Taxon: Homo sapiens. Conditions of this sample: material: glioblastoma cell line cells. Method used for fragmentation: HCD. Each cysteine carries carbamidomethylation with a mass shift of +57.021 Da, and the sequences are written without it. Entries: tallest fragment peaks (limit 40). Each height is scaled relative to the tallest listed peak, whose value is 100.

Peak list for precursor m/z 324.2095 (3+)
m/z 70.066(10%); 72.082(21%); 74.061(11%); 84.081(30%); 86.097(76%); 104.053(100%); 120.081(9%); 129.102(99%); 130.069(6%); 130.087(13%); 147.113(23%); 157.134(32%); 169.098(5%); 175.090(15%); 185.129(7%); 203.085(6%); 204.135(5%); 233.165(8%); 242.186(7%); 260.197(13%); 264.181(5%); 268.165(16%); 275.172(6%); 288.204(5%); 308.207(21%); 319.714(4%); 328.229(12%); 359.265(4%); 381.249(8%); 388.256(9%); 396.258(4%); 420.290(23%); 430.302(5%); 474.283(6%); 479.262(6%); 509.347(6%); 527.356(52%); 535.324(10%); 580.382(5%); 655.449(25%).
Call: MAIKPAVLK (confidence 0.99)
Formula: C45H83N11O10S; Calculated mass: 969.6045 Da; Precursor mass error: +2.2 ppm; Bonds covered: 8 of 8; Source protein: Cytochrome b5 reductase 4 (CYB5R4, Q7L1T6); Position in protein: 129-137; Species: Homo sapiens; Order taken from the database: none
Explained peaks:
imm. P	70.066
imm. V	72.082
y1++	74.061
imm. K-NH3	84.081
imm. L/I	86.097
imm. M	104.053
y1-H2O	129.102
y1-NH3	130.087
y1	147.113
int. AI-CO	157.134
int. PA	169.098
a2	175.090
int. AI	185.129
b2	203.085
y2-H2O	242.186
y2	260.197
y5++	264.181
int. PAV	268.165
y6-NH3++	319.714
y6++	328.229
y3	359.265
int. PAVL	381.249
int. KPAV	396.258
y8++	420.290
y4	430.302
y5	527.356
y6	655.449